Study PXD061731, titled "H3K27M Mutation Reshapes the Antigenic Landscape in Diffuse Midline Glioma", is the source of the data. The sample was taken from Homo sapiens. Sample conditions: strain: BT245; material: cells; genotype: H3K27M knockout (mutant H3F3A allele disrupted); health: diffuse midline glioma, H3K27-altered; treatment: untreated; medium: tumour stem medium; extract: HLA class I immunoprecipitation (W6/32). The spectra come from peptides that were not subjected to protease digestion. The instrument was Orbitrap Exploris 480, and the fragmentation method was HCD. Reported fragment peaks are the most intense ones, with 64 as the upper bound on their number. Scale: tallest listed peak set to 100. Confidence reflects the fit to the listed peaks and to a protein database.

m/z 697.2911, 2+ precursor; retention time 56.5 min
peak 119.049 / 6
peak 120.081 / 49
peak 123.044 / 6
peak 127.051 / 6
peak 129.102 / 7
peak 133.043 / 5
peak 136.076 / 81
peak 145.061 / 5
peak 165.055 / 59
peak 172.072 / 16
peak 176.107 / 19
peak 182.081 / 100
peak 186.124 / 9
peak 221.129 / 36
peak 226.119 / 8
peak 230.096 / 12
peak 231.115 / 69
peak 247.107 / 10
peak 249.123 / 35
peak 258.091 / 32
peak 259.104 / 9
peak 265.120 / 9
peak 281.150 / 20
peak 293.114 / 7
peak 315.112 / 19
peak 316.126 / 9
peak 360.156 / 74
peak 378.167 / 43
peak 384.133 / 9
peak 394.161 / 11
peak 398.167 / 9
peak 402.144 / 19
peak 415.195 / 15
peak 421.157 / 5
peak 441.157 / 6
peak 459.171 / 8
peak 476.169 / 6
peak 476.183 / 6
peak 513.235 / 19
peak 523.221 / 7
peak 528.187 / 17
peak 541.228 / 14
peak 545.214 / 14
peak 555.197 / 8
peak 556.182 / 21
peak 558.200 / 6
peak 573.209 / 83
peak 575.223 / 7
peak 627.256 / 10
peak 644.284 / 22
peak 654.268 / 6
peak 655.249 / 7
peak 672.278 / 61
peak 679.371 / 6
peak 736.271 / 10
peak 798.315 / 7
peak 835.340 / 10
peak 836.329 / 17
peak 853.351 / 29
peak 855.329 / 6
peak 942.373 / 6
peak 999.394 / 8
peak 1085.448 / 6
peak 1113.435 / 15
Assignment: FTEYPC[Carbamidomethyl]GSGNVY, 0.99
Modifications: carbamidomethylation on C6; Chemical formula: C62H84N14O21S; Precursor mass error: +1.5 ppm; Matched intensity: 70%; Bond coverage: 9 of 11; Order taken from the database: F1-T2, P5-C6
Annotation: {"y1": 182.08, "y2": 281.15, "y8": 853.35, "b2": 249.12, "b3": 378.17, "b4": 541.23, "b6": 798.32, "b7": 855.33, "b8": 942.37, "b9": 999.39, "b10": 1113.44, "y8-H2O": 835.34, "y8-NH3": 836.33, "b2-H2O": 231.12, "b3-H2O": 360.16, "b4-H2O": 523.22, "a2": 221.13, "a4": 513.24, "internal GS-H2O": 127.05, "internal GS": 145.06, "internal GN": 172.07, "internal PC[Carbamidomethyl]-CO": 230.10, "internal PC[Carbamidomethyl]": 258.09, "internal SGN": 259.10, "internal EY-CO": 265.12, "internal EY": 293.11, "internal PC[Carbamidomethyl]G": 315.11, "internal GSGN": 316.13, "internal TEY": 394.16, "internal PC[Carbamidomethyl]GS": 402.14, "internal YPC[Carbamidomethyl]": 421.16, "internal PC[Carbamidomethyl]GSGN": 573.21, "F immonium": 120.08, "C(cam) immonium": 133.04, "Y immonium": 136.08}